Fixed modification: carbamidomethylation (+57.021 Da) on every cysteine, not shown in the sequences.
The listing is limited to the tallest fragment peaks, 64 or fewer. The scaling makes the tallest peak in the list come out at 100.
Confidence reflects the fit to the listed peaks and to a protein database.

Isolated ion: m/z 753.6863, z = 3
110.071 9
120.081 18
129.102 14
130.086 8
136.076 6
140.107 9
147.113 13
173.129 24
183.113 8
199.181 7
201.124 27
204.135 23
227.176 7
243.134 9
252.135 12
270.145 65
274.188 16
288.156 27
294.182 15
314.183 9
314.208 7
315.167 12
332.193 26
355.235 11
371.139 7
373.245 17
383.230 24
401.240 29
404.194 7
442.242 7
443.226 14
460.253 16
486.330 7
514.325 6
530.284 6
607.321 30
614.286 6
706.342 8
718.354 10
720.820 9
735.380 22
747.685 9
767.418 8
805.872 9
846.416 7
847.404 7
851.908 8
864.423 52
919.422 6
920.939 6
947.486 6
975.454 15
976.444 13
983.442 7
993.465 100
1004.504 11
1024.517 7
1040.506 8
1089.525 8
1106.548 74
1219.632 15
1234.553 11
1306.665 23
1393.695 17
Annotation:
y1+ +K: 147.113
y2+ +F: 294.182
y6+: 706.342
y9+ +GAL: 947.486
y10+ +G: 1004.504
y15++: 851.908
b13++: 720.820
b15++ +LG: 805.872
b18++ +PEE: 983.442
y1-H2O+: 129.102
y1-NH3+: 130.086
prec-H2O+++: 747.685
imm H: 110.071
imm F: 120.081
Candidate: ASFNHFDK[Propionyl]DHGGALGPEEFK
Chance of being right: 0.35
Measured neutral mass: 2258.037 Da

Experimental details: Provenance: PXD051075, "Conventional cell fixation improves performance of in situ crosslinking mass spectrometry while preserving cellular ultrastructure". The study covers Escherichia coli and Homo sapiens. Experimental condition: strain: A549; material: cells; treatment: no fixation; dose: 1 mM labeling reagent; time: 30 min labeling; medium: Ham's F-12K with 10% FBS. Enzymatic digestion was performed using trypsin. MS/MS on Orbitrap Eclipse, fragmentation by HCD.